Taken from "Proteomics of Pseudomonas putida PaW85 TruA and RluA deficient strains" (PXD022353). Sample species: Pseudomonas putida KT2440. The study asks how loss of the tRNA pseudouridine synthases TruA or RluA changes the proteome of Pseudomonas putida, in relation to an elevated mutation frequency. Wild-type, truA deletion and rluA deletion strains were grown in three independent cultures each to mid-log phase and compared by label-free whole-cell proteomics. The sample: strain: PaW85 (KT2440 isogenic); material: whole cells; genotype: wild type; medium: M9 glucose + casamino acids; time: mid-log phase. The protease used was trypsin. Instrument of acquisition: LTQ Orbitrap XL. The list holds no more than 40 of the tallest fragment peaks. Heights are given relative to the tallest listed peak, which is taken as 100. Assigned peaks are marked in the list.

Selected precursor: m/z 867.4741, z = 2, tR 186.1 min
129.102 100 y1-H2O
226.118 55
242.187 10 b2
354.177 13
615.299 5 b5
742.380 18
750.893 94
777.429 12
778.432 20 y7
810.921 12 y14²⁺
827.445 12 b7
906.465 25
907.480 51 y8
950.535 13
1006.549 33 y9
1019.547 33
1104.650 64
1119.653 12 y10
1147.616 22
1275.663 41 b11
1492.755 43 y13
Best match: IKDEELVEAFTALQK, probability 65%; alternatively LKDEELVEAFTALQK, probability 20%
The sequence fits with Ile and with Leu.